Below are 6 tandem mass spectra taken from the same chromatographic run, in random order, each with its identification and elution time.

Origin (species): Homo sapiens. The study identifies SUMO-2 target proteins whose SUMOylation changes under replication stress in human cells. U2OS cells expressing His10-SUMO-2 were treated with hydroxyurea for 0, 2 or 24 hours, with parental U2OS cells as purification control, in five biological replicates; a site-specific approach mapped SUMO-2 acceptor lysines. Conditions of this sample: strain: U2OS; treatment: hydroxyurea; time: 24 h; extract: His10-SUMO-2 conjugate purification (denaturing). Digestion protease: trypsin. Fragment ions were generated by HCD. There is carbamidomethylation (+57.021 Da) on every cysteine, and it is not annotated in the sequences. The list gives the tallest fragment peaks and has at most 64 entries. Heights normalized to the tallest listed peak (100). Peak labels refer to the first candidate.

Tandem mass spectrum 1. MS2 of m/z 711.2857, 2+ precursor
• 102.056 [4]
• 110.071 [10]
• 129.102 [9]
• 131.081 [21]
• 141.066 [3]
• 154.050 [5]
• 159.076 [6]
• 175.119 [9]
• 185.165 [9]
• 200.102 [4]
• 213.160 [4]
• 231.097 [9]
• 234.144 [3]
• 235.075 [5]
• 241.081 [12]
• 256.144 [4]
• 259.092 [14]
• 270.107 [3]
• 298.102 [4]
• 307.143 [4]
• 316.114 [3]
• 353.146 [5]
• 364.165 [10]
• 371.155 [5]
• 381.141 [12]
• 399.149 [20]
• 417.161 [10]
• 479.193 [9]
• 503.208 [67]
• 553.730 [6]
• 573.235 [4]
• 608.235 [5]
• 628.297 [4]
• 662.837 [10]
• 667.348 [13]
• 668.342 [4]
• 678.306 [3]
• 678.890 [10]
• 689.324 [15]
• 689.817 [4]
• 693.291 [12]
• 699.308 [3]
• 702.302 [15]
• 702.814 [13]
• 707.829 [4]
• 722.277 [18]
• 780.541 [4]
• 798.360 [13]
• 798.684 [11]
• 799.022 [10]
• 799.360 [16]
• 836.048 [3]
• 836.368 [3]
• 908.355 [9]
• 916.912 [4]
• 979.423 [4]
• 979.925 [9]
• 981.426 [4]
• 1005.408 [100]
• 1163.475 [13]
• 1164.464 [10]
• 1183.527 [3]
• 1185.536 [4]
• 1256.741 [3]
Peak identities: y8 = 1005.408 | y8^2 = 503.208 | GT-28 internal = 131.081 | b4-18 = 399.149 | y6 = 722.277 | b2 = 259.092 | y10 = 1163.475 | b2-18 = 241.081 | b4 = 417.161 | y3 = 364.165 | y7 = 908.355 | y4 = 479.193 | y1-18 = 129.102 | a2 = 231.097 | GT internal = 159.076 | y9^2 = 553.730 | y5 = 608.235 | a1 = 102.056 | b3-18 = 298.102 | y10-18^2 = 573.235 | b3 = 316.114 | GT-18 internal = 141.066
Candidate: EEGTPWNEDCGK (99%)
RT (min): 32.4

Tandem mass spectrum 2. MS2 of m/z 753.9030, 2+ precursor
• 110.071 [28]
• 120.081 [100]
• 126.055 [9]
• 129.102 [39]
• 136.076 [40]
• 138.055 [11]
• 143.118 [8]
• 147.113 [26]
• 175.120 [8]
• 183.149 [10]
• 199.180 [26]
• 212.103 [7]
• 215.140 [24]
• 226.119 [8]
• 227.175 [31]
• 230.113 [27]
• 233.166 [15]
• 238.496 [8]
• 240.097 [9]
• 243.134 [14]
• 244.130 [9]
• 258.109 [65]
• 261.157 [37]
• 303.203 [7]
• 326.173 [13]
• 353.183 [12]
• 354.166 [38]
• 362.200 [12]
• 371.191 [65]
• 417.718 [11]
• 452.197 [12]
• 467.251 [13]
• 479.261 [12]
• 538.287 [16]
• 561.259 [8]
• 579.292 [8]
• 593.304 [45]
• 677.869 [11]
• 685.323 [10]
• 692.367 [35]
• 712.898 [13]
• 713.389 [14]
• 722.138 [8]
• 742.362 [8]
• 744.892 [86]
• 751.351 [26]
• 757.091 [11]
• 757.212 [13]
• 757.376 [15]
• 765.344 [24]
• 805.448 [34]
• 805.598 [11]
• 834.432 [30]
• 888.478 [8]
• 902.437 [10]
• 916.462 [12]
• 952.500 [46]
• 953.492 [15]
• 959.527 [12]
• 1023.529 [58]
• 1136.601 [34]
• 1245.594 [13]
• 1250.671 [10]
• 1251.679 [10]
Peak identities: imm. F = 120.081 | p-18^2 = 744.892 | b2 = 258.109 | b3 = 371.191 | y9 = 1023.529 | y8 = 952.500 | y5 = 593.304 | y1-18 = 129.102 | b3-17 = 354.166 | y2 = 261.157 | y6 = 692.367 | y10 = 1136.601 | y7 = 805.448 | LL internal = 227.175 | a2 = 230.113 | LL-28 internal = 199.180 | y1 = 147.113 | EL-28 internal = 215.140 | b5-17 = 538.287 | EL internal = 243.134 | b4-17 = 467.251 | y4 = 479.261 | y9-64 = 959.527 | b3-18 = 353.183 | b6-17 = 685.323 | y2-17 = 244.130 | b2-18 = 240.097
Candidate: QELLAM[Oxidation]LVNFANK (99%)
RT (min): 105.6

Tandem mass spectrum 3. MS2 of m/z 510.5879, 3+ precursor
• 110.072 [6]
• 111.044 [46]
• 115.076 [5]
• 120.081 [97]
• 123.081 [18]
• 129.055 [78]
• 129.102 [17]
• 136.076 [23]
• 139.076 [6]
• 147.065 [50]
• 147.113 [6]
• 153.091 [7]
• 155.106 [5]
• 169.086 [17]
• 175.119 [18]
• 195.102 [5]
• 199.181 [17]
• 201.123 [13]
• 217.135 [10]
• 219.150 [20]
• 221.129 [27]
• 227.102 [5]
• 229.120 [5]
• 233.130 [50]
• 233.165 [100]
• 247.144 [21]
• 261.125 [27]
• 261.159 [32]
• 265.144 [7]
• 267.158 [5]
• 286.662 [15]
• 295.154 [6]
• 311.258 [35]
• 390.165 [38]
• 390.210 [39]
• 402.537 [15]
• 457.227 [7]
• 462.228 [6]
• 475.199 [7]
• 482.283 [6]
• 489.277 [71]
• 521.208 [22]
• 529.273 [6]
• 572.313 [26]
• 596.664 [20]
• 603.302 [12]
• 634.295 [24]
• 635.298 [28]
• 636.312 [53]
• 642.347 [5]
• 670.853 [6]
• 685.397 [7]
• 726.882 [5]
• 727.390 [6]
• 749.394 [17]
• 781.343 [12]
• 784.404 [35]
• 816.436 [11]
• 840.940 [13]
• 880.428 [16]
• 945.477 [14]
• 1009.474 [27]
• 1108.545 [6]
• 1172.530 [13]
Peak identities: a2 = 233.165 | imm. F = 120.081 | y4 = 489.277 | y5 = 636.312 | y3 = 390.210 | PYE internal = 390.165 | b2 = 261.159 | y10^2 = 635.298 | y8 = 1009.474 | y5-64 = 572.313 | imm. Y = 136.076 | PYEM internal = 521.208 | y1 = 175.119 | y6 = 749.394 | y7 = 880.428 | y8-64 = 945.477 | y9 = 1172.530 | y10-64^2 = 603.302 | y7-64 = 816.436 | y6-64 = 685.397 | y9-64 = 1108.545
Candidate: IFPYEMLM[Oxidation]VTNR (99%)
RT (min): 93.7

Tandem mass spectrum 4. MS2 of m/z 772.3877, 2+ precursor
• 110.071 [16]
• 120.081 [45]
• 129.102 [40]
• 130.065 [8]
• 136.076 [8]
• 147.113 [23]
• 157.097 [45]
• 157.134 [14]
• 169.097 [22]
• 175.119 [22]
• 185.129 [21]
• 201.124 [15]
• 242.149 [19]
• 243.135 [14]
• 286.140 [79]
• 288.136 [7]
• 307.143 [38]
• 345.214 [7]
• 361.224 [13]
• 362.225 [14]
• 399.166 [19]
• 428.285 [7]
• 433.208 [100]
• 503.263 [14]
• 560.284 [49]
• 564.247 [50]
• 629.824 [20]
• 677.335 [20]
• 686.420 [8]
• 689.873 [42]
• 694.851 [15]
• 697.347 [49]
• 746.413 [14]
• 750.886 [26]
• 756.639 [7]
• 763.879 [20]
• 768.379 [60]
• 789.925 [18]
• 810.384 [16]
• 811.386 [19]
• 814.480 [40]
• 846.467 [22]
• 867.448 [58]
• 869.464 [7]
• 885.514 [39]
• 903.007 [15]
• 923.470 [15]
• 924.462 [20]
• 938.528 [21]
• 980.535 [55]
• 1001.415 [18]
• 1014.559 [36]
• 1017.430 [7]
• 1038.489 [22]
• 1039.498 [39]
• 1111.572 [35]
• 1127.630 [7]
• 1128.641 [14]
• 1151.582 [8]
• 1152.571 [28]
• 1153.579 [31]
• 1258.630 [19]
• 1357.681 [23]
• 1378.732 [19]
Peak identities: b3 = 433.208 | b2 = 286.140 | y7 = 768.379 | y8 = 867.448 | y9 = 980.535 | b4 = 564.247 | y5 = 560.284 | y6 = 697.347 | b1 = 157.097 | imm. F = 120.081 | a1 = 129.102 | y2 = 307.143 | y10 = 1111.572 | y1 = 147.113 | y11^2 = 629.824 | p-17^2 = 763.879 | b5 = 677.335 | y11 = 1258.630 | imm. H = 110.071 | y4 = 503.263
Candidate: [Carbamyl]-LEFMLVAHGPVCK (90%)
RT (min): 103.1

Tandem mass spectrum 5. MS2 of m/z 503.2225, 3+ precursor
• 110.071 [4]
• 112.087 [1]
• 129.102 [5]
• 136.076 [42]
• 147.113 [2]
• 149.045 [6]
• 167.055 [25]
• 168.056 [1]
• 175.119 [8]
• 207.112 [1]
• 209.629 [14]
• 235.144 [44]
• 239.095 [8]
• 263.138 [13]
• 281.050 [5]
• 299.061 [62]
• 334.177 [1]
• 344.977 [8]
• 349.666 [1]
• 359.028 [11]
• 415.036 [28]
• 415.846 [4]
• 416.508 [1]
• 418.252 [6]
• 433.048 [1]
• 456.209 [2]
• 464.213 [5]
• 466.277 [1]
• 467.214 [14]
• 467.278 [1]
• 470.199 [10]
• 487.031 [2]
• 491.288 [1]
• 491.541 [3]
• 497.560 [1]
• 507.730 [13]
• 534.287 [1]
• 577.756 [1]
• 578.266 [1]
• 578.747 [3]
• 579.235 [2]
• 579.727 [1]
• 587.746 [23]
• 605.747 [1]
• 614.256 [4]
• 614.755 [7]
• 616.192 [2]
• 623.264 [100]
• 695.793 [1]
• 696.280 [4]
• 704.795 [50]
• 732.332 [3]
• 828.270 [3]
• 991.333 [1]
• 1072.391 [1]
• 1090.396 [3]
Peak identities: y10^2 = 623.264 | y11^2 = 704.795 | a2 = 235.144 | imm. Y = 136.076 | y9^2 = 587.746 | y3^2 = 209.629 | b2 = 263.138 | y8^2 = 507.730 | y11^3 = 470.199 | y1 = 175.119 | y10-17^2 = 614.755 | y3 = 418.252 | y7^2 = 464.213 | y11-17^2 = 696.280 | y10^3 = 415.846 | y10-18^2 = 614.256 | imm. H = 110.071 | y9-17^2 = 579.235 | y11-18^2 = 695.793 | b3 = 334.177 | b9-18 = 1072.391 | imm. R-17 = 112.087
Candidate: VYACSHCPDSRR (99%)
RT (min): 7.5

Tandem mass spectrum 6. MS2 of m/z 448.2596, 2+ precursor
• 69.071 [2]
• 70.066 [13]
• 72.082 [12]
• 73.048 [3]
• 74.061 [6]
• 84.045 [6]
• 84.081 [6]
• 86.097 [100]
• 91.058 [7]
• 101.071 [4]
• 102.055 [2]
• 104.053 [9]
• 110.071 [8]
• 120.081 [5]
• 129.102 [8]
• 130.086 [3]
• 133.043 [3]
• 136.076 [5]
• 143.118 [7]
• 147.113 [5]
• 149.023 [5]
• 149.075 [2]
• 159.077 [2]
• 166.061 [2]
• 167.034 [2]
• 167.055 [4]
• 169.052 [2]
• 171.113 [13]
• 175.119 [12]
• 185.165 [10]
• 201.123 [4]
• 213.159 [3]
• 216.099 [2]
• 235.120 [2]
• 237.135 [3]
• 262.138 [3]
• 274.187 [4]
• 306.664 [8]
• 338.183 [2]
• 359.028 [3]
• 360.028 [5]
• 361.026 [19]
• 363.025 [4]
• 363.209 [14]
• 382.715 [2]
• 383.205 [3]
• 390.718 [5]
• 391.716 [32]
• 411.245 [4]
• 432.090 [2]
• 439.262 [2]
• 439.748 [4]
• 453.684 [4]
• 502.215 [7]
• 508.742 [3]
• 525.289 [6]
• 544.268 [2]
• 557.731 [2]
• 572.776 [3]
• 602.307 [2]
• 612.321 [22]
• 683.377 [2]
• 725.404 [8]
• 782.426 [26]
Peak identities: imm. L/I = 86.097 | y7^2 = 391.716 | y7 = 782.426 | y5 = 612.321 | y6^2 = 363.209 | b2 = 171.113 | imm. V = 72.082 | y1 = 175.119 | y5^2 = 306.664 | y6 = 725.404 | imm. H = 110.071 | a2 = 143.118 | y4 = 525.289 | p-17^2 = 439.748 | y2 = 274.187 | y3 = 411.245 | LS internal = 201.123 | y7-17^2 = 383.205 | HV internal = 237.135 | y7-18^2 = 382.715
Candidate: IGLSNHVR (99%)
RT (min): 17.4